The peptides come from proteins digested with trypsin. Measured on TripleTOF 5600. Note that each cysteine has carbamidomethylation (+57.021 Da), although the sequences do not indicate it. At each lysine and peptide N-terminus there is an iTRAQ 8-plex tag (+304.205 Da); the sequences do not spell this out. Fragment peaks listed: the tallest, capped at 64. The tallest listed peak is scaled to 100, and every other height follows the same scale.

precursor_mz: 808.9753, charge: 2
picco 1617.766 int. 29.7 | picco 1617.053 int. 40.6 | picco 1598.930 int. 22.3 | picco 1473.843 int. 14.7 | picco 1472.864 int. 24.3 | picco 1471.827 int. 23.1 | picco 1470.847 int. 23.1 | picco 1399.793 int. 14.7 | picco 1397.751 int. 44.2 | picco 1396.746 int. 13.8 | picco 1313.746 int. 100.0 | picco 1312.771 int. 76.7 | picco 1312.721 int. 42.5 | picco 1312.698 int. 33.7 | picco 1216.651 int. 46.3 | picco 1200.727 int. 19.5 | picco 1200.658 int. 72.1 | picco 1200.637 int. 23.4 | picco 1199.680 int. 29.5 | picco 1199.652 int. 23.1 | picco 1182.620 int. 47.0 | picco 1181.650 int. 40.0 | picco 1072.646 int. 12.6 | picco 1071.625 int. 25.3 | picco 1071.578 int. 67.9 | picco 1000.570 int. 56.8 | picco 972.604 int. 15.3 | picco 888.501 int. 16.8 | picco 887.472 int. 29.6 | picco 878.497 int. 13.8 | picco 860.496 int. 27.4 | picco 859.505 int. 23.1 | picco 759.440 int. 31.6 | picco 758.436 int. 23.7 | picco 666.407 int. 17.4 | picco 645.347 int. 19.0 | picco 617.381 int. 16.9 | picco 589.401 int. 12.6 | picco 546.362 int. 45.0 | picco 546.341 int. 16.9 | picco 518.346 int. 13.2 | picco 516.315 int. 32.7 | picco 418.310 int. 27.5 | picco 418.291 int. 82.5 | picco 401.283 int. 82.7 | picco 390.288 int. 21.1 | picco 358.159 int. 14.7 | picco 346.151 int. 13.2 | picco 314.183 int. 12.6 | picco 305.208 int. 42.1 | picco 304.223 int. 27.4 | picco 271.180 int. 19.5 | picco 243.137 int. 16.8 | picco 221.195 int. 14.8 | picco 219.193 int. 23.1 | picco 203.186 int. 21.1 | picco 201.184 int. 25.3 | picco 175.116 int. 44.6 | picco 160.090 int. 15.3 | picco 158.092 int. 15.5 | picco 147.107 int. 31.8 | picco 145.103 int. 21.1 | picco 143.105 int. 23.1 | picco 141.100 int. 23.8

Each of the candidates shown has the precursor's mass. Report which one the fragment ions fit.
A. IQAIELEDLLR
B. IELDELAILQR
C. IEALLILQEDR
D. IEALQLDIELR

Result: A, IQAIELEDLLR.

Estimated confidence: near certain, 99%
Peak identities:
mz,ion
158.092,y1-NH3
175.116,y1
271.180,y2-NH3
305.208,tag ion
358.159,internal LED
401.283,y3
418.291,b1
516.315,y4
518.346,a2
546.362,b2
589.401,a3
617.381,b3
645.347,y5
758.436,y6
859.505,b5
887.472,y7
972.604,b6
1000.570,y8
1071.625,y9
1181.650,y10-H2O
1182.620,y10-NH3
1199.652,y10
1216.651,b8
1312.721,b9-NH3